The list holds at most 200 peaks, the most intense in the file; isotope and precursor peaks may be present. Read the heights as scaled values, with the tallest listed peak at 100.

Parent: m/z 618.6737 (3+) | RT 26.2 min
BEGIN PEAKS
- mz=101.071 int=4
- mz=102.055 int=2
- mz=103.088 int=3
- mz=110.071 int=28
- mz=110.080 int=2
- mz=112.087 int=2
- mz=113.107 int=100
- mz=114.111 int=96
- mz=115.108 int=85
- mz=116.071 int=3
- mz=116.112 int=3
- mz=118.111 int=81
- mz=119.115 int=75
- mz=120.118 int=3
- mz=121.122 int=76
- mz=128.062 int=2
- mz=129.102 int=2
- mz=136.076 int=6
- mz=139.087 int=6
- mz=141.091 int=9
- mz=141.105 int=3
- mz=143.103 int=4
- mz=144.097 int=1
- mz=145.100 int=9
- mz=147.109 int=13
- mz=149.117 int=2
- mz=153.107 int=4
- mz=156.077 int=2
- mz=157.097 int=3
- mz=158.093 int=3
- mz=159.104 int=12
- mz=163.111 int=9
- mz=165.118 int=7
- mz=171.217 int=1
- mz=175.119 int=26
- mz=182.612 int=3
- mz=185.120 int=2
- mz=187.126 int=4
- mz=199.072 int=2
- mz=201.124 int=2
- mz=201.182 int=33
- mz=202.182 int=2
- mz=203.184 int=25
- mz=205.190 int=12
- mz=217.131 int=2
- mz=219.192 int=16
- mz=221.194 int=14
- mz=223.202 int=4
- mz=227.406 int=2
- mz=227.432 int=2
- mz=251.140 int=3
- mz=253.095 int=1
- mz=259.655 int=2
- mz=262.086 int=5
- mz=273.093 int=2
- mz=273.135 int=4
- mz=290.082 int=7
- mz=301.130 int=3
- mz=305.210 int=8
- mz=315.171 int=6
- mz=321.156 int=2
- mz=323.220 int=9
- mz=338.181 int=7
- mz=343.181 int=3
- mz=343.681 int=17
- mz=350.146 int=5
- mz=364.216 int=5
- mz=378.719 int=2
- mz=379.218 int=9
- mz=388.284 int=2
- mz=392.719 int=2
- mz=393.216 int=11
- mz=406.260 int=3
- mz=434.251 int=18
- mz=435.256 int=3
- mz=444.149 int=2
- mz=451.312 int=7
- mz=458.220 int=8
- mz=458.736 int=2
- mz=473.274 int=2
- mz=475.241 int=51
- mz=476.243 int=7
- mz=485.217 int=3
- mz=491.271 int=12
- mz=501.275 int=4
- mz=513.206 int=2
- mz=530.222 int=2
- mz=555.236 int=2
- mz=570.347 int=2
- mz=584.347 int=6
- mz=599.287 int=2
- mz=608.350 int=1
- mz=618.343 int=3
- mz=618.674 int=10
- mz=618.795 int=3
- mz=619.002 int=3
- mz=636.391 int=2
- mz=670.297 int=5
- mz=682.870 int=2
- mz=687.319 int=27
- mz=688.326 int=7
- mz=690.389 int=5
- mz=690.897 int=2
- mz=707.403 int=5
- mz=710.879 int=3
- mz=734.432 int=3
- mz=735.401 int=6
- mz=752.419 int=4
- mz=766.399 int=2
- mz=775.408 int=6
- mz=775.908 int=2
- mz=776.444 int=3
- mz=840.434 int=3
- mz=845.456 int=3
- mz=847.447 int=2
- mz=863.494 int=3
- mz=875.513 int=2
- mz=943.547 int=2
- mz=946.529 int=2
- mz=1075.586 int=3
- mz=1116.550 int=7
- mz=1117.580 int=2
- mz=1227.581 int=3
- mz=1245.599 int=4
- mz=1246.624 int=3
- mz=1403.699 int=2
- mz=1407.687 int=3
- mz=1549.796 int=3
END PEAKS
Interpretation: [iTRAQ8plex]-EGPFK[iTRAQ8plex]PDHYR (99%)
Molecular formula: C71[13C]14H128N22[15N]2O22 | Precursor error: -2.8 ppm | Share of listed intensity explained: 65% | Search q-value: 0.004 | Order not fixed by the main ion series: P3-F4, P6-D7
Marked peaks: 113.107: tag reporter | 114.111: tag reporter | 115.108: tag reporter | 118.111: tag reporter | 121.122: tag reporter | 119.115: tag reporter | 475.241: y3 | 110.071: immonium H | 687.319: y5 | 175.119: y1 | 434.251: b1 | 491.271: b2 | 618.674: precursor^3 | 305.210: whole tag | 458.220: y3-17 | 476.243: y3+i | 338.181: y2 | 688.326: y5+i | 584.347: b5^2 | 735.401: b4 | 136.076: immonium Y | 690.389: b7^2 | 670.297: y5-17 | 707.403: a4 | 350.146: int PDH | 158.093: y1-17 | 710.879: y9^2 | 116.112: tag reporter | 406.260: a1 | 120.118: tag reporter | 435.256: b1+i | 840.434: b9^2 | 321.156: y2-17 | 112.087: immonium R-17 | 473.274: b2-18 | 102.055: immonium E | 513.206: int PDHY

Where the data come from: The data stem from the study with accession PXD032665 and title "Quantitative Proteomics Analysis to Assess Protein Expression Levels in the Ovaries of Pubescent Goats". Material from Capra hircus was analysed. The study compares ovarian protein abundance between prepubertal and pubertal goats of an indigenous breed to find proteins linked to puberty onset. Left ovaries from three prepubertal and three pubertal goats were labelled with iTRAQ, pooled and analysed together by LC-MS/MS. Conditions of this sample: strain: Anhui white goat; material: ovary; itraq mix: prepubertal and pubertal ovaries. Proteins were proteolysed with trypsin. The mass spectrometer used for acquisition was Q Exactive HF.